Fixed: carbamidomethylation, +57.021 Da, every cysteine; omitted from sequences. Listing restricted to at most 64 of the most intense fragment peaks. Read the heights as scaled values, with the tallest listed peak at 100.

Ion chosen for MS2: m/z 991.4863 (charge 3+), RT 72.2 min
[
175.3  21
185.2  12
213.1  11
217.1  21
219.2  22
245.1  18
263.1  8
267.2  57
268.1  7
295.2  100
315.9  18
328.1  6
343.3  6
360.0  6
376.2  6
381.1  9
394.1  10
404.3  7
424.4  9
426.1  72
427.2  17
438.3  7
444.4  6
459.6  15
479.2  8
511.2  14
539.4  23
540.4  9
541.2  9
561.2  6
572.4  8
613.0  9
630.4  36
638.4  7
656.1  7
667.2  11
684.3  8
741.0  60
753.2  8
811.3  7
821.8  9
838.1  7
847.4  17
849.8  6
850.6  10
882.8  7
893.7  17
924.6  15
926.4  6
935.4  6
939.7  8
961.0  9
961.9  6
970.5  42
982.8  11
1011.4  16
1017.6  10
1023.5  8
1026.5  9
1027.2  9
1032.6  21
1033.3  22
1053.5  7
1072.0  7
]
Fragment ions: 175.3 y1 +R, 444.4 y3 +LR, 630.4 y5 +EG, 315.9 y5(2+), 847.4 y15(2+), 926.4 y17(2+) +SA, 1026.5 y19(2+) +IS, 741.0 y21(3+) +PA, 295.2 b2 +YM, 426.1 b3 +M, 539.4 b4 +I, 638.4 b5 +V, 850.6 b7 +DP, 1033.3 b20(2+), 267.2 a2, 427.2 b3+i, 540.4 b4+i
Likeliest peptide: YMMIVDPAISSAGPAGSYRPYDEGLRR
Conf.: very high
Elemental formula: C130H202N36O40S2 | Matched intensity: 50% | Backbone bonds with an ion: 13 of 26 | Protein match: Lysosomal alpha-glucosidase (Gaa, P70699) | Organism: Mus musculus | Precursor neutral mass: 2971.437 Da | Residues the ladder does not order: Y1-M2, I9-S10, S11-A12, G13-P20, Y21-D22, E23-G24, L25-R26

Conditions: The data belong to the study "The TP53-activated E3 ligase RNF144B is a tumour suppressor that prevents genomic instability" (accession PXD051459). This sample is of Mus musculus origin. Sample details: material: oncogene-expressing (E1A, HRas G12V) mouse embryonic fibroblasts; genotype: Rnf144b knockdown (shRNA); medium: DMEM with 10% FBS. The digesting enzyme was trypsin. Acquisition details: instrument Orbitrap Eclipse, fragmentation HCD. Fragment masses are of low resolution, good to about 0.5 m/z.